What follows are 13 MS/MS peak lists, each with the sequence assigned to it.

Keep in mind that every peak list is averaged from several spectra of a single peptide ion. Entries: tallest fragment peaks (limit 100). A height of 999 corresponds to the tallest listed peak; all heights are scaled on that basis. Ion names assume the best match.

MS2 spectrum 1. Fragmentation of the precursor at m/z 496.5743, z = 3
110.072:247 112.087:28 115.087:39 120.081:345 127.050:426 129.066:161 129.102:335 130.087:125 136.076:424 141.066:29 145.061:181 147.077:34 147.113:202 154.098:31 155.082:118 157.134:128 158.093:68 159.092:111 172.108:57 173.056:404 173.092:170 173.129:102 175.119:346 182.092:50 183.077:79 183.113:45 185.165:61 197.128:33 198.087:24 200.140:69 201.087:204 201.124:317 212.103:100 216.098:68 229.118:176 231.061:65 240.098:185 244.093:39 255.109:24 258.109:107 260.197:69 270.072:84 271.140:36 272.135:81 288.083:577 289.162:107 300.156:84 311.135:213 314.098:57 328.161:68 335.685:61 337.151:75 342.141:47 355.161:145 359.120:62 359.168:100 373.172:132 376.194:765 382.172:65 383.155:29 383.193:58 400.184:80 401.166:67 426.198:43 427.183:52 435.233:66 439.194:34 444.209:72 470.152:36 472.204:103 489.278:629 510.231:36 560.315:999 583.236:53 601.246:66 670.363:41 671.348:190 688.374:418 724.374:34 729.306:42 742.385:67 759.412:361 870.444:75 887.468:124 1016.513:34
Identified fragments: 560.315 y5+ | 376.194 y3+ | 489.278 y4+ | 288.083 b3+ | 688.374 y6+ | 173.056 b2+ | 759.412 y7+ | 175.119 y1+ | 201.124 LS internal | 201.087 AE internal | 671.348 y6-NH3+ | 240.098 EQ-H2O internal | 145.061 a2+ | 229.118 DL internal | 173.092 AE-CO internal | 373.172 a4+ | 887.468 y8+ | 289.162 y2+ | 258.109 EQ internal | 472.204 b5+ | 173.129 LS-CO internal | 359.168 y3-NH3+ | 270.072 b3-H2O+ | 300.156 DLA internal | 272.135 y2-NH3+ | 400.184 AEQA internal | 183.077 AE-H2O internal | 870.444 y8-NH3+ | 444.209 a5+ | 158.093 y1-NH3+ | 328.161 QAQ internal | 401.166 b4+ | 742.385 y7-NH3+ | 601.246 b6+ | 435.233 y8-H2O++ | 231.061 DD internal | 335.685 y6-H2O++ | 583.236 b6-H2O+ | 183.113 LS-H2O internal | 729.306 b7+ | 670.363 y6-H2O+ | 271.140 AQA internal | 1016.513 y9+ | 383.155 b4-H2O+ | 112.087 imm. R-NH3
Match: GDDLAEQAQALSNR (near certain)
Formula: C59H98N20O25; Theoretical neutral mass: 1486.7012 Da; Backbone bonds with an ion: 12 of 13

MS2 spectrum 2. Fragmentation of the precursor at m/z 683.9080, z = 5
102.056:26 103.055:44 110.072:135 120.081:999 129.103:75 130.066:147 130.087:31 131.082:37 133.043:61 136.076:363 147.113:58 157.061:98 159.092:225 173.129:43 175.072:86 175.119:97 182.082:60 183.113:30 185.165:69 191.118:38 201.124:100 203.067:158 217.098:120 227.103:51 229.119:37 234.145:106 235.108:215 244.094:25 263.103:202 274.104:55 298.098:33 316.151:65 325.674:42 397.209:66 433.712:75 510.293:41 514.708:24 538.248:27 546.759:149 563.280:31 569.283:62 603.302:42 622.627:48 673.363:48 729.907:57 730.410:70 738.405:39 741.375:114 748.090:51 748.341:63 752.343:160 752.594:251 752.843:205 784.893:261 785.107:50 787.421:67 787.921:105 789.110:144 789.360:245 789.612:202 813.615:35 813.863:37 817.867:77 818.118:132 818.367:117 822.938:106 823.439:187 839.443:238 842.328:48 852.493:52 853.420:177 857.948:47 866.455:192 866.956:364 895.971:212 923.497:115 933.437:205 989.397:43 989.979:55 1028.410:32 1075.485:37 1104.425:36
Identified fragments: 120.081 imm. F | 136.076 imm. Y | 784.893 y13++ | 159.092 imm. W | 235.108 a2+ | 933.437 y15++ | 263.103 b2+ | 853.420 y14++ | 546.759 y9++ | 110.072 imm. H | 741.375 y12++ | 175.119 y1+ | 433.712 y7++ | 569.283 y14+++ | 133.043 imm. C(cam) | 989.979 y16++ | 622.627 y15+++ | 603.302 y10++ | 325.674 y5++ | 1075.485 y9-NH3+ | 538.248 y9-NH3++ | 102.056 imm. E
Match: FDFPDRDDENWLC[Carbamidomethyl]HSLYLPESESMTRR (very likely)
Formula: C148H215N41O49S2; Theoretical neutral mass: 3414.5034 Da; Backbone bonds with an ion: 11 of 26

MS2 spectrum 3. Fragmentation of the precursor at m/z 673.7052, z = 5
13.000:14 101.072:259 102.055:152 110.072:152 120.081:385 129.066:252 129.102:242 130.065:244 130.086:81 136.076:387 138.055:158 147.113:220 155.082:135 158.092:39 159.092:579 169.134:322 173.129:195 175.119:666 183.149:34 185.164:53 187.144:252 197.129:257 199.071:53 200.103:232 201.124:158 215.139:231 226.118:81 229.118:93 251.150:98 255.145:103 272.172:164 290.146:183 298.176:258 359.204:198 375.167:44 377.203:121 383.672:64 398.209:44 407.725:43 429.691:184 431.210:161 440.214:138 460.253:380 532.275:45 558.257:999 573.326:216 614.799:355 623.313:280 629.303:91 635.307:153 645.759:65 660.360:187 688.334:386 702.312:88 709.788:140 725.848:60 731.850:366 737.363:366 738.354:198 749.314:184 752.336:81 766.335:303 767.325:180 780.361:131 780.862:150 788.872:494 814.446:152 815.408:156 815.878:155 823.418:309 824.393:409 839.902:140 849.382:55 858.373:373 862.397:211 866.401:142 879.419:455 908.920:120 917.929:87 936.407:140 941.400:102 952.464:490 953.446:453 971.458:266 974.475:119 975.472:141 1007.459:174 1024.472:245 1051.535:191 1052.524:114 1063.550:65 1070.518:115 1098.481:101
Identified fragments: 558.257 y9++ | 175.119 y1+ | 159.092 imm. W | 788.872 y13++ | 824.393 y14++ | 688.334 y11++ | 120.081 imm. F | 731.850 y12++ | 614.799 y10++ | 766.335 b15++ | 101.072 a2+ | 129.066 b2+ | 200.103 b3+ | 290.146 y2+ | 815.878 y14-NH3++ | 110.072 imm. H | 102.055 imm. E | 780.862 y13-NH3++ M+1 | 709.788 b14++ | 780.361 y13-NH3++ | 908.920 y15-NH3++ | 1098.481 y9-NH3+ | 645.759 b13++ | 158.092 y1-NH3+
Match: GAAM[Oxidation]GC[Carbamidomethyl]SNPHPHGQIWANSFLPNEAEREDR (very likely)
Formula: C141H210N46O47S2; Theoretical neutral mass: 3363.4898 Da; Backbone bonds with an ion: 13 of 29

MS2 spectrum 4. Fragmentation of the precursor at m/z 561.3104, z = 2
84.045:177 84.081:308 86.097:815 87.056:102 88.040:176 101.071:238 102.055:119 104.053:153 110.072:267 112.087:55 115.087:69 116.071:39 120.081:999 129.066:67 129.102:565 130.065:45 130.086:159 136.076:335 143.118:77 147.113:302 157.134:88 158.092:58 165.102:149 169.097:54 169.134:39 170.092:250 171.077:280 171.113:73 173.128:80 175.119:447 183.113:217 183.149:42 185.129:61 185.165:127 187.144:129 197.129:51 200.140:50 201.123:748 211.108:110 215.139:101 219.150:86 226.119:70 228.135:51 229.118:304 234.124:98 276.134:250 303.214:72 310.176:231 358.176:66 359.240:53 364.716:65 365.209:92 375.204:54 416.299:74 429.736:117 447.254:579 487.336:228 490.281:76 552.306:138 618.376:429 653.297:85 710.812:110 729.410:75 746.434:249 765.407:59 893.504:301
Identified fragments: 120.081 imm. F | 86.097 imm. L/I | 201.123 a2+ | 447.254 y7++ | 129.102 y1-H2O+ | 618.376 y5+ | 84.081 imm. K-NH3 | 229.118 b2+ | 147.113 y1+ | 893.504 y7+ | 276.134 FQ internal | 746.434 y6+ | 101.071 imm. Q | 487.336 y4+ | 84.045 imm. E-H2O | 130.086 y1-NH3+ | 104.053 imm. M | 552.306 p-H2O++ | 102.055 a1+ | 211.108 b2-H2O+ | 365.209 y6-NH3++ | 157.134 AL-CO internal | 729.410 y6-NH3+ | 416.299 y3+ | 303.214 y2+ | 358.176 b3-H2O+ | 185.129 AL internal | 112.087 imm. R-NH3 | 375.204 VFQ internal
Match: EVFQMALRK (near certain)
Formula: C50H84N14O13S; Theoretical neutral mass: 1120.6063 Da; Backbone bonds with an ion: 7 of 8

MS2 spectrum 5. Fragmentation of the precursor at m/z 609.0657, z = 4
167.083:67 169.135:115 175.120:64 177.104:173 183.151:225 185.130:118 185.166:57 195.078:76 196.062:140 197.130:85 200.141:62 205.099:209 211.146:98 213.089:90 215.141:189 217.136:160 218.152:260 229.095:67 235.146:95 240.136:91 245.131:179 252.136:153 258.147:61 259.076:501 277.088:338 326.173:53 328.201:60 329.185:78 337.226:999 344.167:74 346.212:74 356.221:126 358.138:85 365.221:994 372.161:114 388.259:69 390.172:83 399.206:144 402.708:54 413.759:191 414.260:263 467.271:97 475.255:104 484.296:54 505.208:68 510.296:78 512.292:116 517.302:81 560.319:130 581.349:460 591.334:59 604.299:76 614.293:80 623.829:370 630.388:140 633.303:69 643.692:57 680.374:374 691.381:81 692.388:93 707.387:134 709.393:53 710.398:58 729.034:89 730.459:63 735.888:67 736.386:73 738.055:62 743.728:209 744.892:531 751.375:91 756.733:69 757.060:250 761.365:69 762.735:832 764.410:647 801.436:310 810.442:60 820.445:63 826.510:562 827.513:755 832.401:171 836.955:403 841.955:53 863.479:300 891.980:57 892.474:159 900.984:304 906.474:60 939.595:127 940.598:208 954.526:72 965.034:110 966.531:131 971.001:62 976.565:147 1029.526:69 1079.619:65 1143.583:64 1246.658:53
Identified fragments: 762.735 y20+++ | 744.892 y12++ | 836.955 y14++ | 680.374 y11++ | 623.829 y10++ | 801.436 y13++ | 900.984 y15++ | 218.152 y2+ | 205.099 b2+ | 743.728 y19+++ | 177.104 a2+ | 832.401 b8+ | 892.474 y15-NH3++ | 356.221 LEL internal | 965.034 y16++ | 475.255 y4+ | 751.375 y6+ | 358.138 GGNE internal | 329.185 y3-NH3+ | 604.299 y5+ | 346.212 y3+ | 736.386 y12-NH3++ | 761.365 b7+ | 633.303 b6+ | 505.208 b5+ | 229.095 GGN internal | 735.888 y12-H2O++ | 200.141 y2-H2O+ | 971.001 b17-H2O++ | 906.474 b16-H2O++ | 328.201 y3-H2O+ | 643.692 y16+++ | 891.980 y15-H2O++ | 841.955 b15++ | 1246.658 y10+
Match: FGGNEKQALELPRELFEEQAK (near certain)
Formula: C108H169N29O35; Theoretical neutral mass: 2432.2336 Da; Backbone bonds with an ion: 14 of 20

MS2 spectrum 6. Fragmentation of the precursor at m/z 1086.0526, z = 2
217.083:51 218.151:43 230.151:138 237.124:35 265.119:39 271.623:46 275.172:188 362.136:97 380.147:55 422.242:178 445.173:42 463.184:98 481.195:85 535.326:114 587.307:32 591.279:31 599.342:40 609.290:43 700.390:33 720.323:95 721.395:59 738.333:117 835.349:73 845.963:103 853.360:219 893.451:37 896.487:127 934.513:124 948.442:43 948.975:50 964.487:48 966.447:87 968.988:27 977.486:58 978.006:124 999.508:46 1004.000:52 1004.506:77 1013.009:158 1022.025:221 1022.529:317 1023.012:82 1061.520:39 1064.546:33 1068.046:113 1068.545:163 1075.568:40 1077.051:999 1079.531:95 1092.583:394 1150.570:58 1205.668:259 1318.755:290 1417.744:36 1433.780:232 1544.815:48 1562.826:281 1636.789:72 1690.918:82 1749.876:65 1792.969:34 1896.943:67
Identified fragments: 1077.051 p-H2O++ | 1092.583 y11+ | 1318.755 y13+ | 1562.826 y15+ | 1205.668 y12+ | 1433.780 y14+ | 853.360 b7+ | 275.172 y3+ | 422.242 y4+ | 1013.009 b19++ | 230.151 TK internal | 896.487 y17++ | 934.513 y9+ | 738.333 b6+ | 535.326 y5+ | 845.963 y16++ | 463.184 b4-H2O+ | 362.136 b3-H2O+ | 720.323 b6-H2O+ | 1079.531 b9+ | 966.447 b8+ | 481.195 b4+ | 1690.918 y16+ | 1004.506 b19-H2O++ M+1 | 835.349 b7-H2O+ | 1636.789 b15+ | 1896.943 b17+ | 1749.876 b16+ | 721.395 y7+ | 977.486 b18++ | 1150.570 b10+ | 380.147 b3+ | 1004.000 b19-H2O++ | 217.083 b2+ | 948.975 b17++ | 1544.815 y15-H2O+ | 609.290 b5+ | 948.442 b8-H2O+ | 218.151 y2+ | 1061.520 b9-H2O+ | 265.119 YT internal | 237.124 YT-CO internal | 591.279 b5-H2O+
Match: ESYTKEDLLASGRGELFGAK (near certain)
Formula: C95H151N25O33; Theoretical neutral mass: 2170.0906 Da; Backbone bonds with an ion: 16 of 19

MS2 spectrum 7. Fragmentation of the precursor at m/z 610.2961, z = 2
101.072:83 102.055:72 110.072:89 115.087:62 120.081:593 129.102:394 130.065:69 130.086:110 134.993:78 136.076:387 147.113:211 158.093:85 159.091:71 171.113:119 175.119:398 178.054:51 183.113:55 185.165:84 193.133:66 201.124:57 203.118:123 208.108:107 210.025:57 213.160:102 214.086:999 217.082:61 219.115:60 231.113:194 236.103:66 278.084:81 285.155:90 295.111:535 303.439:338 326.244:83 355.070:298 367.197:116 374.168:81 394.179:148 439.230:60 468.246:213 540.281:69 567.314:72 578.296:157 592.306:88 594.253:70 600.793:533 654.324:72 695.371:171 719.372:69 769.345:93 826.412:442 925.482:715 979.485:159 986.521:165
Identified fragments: 925.482 y8+ | 120.081 imm. F | 295.111 b2+ | 826.412 y7+ | 129.102 y1-H2O+ | 136.076 imm. Y | 468.246 y4+ | 147.113 y1+ | 231.113 b2-CH4SO+ | 695.371 y6+ | 578.296 p-CH4SO++ | 394.179 b3+ | 367.197 y3+ | 130.086 y1-NH3+ | 101.072 imm. Q | 567.314 y5+
Match: FM[Oxidation]VMQVTGYK (near certain)
Formula: C55H86N12O15S2; Theoretical neutral mass: 1218.5777 Da; Backbone bonds with an ion: 7 of 9

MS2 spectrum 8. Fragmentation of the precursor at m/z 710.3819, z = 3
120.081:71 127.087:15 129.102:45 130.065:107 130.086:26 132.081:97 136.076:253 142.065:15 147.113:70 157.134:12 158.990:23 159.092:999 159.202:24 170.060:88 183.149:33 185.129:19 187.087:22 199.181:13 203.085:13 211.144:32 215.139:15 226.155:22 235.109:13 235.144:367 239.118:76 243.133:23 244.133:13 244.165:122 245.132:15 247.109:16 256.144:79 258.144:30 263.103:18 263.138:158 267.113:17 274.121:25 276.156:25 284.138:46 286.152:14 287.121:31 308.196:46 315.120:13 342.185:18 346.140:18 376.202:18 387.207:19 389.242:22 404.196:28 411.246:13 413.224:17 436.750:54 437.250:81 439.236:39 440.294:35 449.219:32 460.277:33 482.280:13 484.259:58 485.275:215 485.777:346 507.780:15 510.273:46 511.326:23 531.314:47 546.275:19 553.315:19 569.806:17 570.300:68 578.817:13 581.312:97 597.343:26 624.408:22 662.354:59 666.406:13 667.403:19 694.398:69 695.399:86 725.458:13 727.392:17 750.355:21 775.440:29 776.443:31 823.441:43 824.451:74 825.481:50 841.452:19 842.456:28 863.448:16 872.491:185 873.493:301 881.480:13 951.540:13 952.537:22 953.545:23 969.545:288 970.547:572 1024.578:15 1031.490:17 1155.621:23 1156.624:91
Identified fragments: 244.165 y2+ | 120.081 imm. F | 147.113 y1+ | 129.102 y1-H2O+ | 440.294 y4+ | 130.086 y1-NH3+ | 953.545 y9+ | 511.326 y5+ | 624.408 y6+ | 226.155 y2-H2O+ | 750.355 b7+ | 346.140 b3-H2O+ | 263.103 b2+ | 863.448 b8+ | 1024.578 y10+ | 725.458 y7+ | 411.246 y8-H2O++ | 235.109 a2+
Match: FDTAAMLILEANNTIAPVPK (very likely)
Formula: C96H157N23O29S; Theoretical neutral mass: 2128.1238 Da; Backbone bonds with an ion: 11 of 19

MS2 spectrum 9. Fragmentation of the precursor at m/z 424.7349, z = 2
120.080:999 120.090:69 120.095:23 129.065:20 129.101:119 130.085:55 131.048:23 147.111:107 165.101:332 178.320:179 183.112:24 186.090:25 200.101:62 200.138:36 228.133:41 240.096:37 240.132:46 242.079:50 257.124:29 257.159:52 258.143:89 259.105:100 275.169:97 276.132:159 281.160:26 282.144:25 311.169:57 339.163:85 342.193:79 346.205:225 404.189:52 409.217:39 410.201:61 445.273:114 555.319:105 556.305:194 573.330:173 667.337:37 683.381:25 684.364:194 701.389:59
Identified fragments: 120.080 imm. F | 346.205 y3+ | 573.330 y5+ | 276.132 b2+ | 129.101 y1-H2O+ | 445.273 y4+ | 147.111 y1+ | 259.105 b2-NH3+ | 275.169 y2+ | 258.143 y2-NH3+ | 200.101 AQ internal | 701.389 y6+ | 130.085 y1-NH3+ | 257.159 y2-H2O+ | 404.189 b3+ | 228.133 QV internal | 200.138 QV-CO internal | 257.124 QQ internal
Match: FQQVAQK (near certain)
Formula: C38H61N11O11; Theoretical neutral mass: 847.4552 Da; Backbone bonds with an ion: 6 of 6

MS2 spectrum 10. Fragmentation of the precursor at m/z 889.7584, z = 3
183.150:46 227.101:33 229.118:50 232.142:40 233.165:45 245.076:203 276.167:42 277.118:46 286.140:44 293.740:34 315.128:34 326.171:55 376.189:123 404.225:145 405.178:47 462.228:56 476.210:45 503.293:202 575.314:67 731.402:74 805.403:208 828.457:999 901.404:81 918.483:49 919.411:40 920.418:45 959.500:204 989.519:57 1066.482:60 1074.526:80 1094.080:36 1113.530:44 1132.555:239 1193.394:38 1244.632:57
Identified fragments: 828.457 y7+ | 959.500 y8+ | 245.076 DE internal | 503.293 y4+ | 404.225 y3+ | 376.189 FLD internal | 901.404 b9-H2O+ | 1074.526 y9+ | 731.402 y6+ | 1066.482 b10+ | 1244.632 y11+ | 326.171 PLD internal | 229.118 LD internal | 405.178 b3+ | 277.118 b2+ | 476.210 b4+ | 920.418 b9+ M+1 | 1113.530 y10-H2O+ | 286.140 IGD internal | 276.167 y2+ | 919.411 b9+ | 315.128 QAD internal
Match: FEQADGGTLFLDEIGDMPLDVQTR (near certain)
Formula: C116H179N29O41S; Theoretical neutral mass: 2666.2534 Da; Backbone bonds with an ion: 13 of 23

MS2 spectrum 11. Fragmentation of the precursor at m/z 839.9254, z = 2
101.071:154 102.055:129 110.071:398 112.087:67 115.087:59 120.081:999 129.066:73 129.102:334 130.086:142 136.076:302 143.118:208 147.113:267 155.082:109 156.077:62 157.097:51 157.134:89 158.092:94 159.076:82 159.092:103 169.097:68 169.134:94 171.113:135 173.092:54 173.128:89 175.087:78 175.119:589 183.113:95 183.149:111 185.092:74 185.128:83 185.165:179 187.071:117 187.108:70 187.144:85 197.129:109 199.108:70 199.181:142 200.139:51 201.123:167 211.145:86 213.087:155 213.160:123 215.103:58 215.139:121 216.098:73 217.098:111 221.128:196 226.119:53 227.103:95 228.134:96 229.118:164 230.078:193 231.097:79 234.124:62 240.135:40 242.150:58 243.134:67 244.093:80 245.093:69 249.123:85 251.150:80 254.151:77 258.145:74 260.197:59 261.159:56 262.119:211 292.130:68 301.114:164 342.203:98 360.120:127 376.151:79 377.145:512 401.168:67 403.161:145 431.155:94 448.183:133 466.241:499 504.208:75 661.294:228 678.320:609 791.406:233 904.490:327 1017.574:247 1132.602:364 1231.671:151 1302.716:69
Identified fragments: 120.081 imm. F | 678.320 y5+ | 175.119 y1+ | 377.145 b3+ | 466.241 y3+ | 1132.602 y9+ | 904.490 y7+ | 136.076 imm. Y | 1017.574 y8+ | 791.406 y6+ | 661.294 y5-NH3+ | 262.119 b2+ | 143.118 AV-CO internal | 230.078 ND internal | 201.123 DI-CO internal | 229.118 DI internal | 301.114 NDA internal | 213.087 PD internal | 101.071 imm. Q | 1231.671 y10+ | 171.113 AV internal | 448.183 b4+ | 360.120 b3-NH3+ | 187.071 DA internal | 183.149 IP-CO internal | 342.203 DIL internal | 158.092 y1-NH3+ | 431.155 b4-NH3+ | 211.145 IP internal | 159.076 DA-CO internal | 376.151 PDY internal | 504.208 PDYQ internal | 185.092 PD-CO internal | 187.108 VD-CO internal | 245.093 b2-NH3+ | 1302.716 y11+ | 292.130 YQ internal | 401.168 DAVD internal | 112.087 imm. R-NH3 | 234.124 a2+ | 215.103 VD internal
Match: FNDAVDILIPDYQR (near certain)
Formula: C76H115N19O24; Theoretical neutral mass: 1677.8362 Da; Backbone bonds with an ion: 10 of 13

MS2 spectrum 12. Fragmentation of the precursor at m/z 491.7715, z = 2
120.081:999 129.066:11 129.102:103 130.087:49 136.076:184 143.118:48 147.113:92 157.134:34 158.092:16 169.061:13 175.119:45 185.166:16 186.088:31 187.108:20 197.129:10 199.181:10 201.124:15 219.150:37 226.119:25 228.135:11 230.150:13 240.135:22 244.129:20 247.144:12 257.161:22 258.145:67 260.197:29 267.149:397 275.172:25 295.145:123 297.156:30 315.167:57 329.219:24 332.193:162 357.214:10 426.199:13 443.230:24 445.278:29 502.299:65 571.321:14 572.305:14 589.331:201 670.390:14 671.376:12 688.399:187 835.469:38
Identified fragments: 120.081 imm. F | 267.149 a2+ | 589.331 y6+ | 688.399 y7+ | 332.193 y3+ | 295.145 b2+ | 129.102 y1-H2O+ | 147.113 y1+ | 258.145 y2-NH3+ | 502.299 y5+ | 315.167 y3-NH3+ | 130.087 y1-NH3+ | 835.469 y8+ | 219.150 FV-CO internal | 186.088 GQ internal | 445.278 y4+ | 275.172 y2+ | 226.119 VSG-H2O internal | 257.161 y2-H2O+ | 187.108 VS internal | 244.129 VSG internal | 158.092 GQ-CO internal | 572.305 y6-NH3+ | 670.390 y7-H2O+ | 571.321 y6-H2O+ | 247.144 FV internal | 671.376 y7-NH3+ | 228.135 GIG internal | 357.214 VSGI internal
Match: FFVSGIGQK (near certain)
Formula: C47H71N11O12; Theoretical neutral mass: 981.5284 Da; Backbone bonds with an ion: 8 of 8

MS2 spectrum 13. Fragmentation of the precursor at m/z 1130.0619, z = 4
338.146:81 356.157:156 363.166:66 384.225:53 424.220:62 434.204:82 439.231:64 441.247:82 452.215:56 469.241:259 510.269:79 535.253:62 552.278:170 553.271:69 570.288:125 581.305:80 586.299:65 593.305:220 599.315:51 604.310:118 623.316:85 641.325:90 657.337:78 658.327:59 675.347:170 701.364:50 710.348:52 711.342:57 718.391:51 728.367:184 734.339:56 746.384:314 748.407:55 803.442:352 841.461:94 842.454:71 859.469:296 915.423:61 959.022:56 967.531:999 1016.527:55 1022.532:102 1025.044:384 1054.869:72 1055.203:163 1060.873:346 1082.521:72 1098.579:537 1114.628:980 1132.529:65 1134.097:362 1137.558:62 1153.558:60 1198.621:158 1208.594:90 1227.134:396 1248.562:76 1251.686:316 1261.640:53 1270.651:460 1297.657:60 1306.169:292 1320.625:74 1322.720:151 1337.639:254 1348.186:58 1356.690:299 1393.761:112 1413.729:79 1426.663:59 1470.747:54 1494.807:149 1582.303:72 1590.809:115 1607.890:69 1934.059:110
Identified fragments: 967.531 y18++ | 1114.628 y10+ | 1098.579 y20++ | 1270.651 y24++ | 1227.134 y23++ | 1025.044 y19++ | 1134.097 y21++ | 803.442 y7+ | 1060.873 y31+++ | 1251.686 y11+ | 746.384 b8+ | 1356.690 y26++ | 859.469 b9+ | 1306.169 y25++ | 469.241 PGSNL internal | 1337.639 b13+ | 593.305 y5+ | 675.347 b7+ | 1198.621 y22++ | 356.157 PGSN internal | 1322.720 y12+ | 1494.807 y14+ | 570.288 PGSNLT internal | 604.310 b6+ | 1590.809 y31++ | 1393.761 y13+ | 1934.059 y18+ | 1022.532 b10+ | 841.461 b9-H2O+ | 1208.594 b12+ | 434.204 b4+ | 657.337 b7-H2O+ | 1582.303 y31-NH3++ | 842.454 b9-H2O+ M+1 | 1607.890 y15+ | 363.166 b3+ | 586.299 b6-H2O+ | 1137.558 b11+ | 1297.657 y25-NH3++ | 658.327 b7-NH3+ | 1348.186 y26-NH3++ | 959.022 y18-NH3++ | 1016.527 y19-NH3++ | 1261.640 y24-H2O++ | 718.391 a8+
Match: FSQAGLAAIYDAEPGSNLTASGEAFDPTQLTAAHPTLPIPSYAR (near certain)
Formula: C202H306N52O66; Theoretical neutral mass: 4516.2187 Da; Backbone bonds with an ion: 27 of 43

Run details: This sample is of Escherichia coli origin. MS/MS fragmentation: HCD.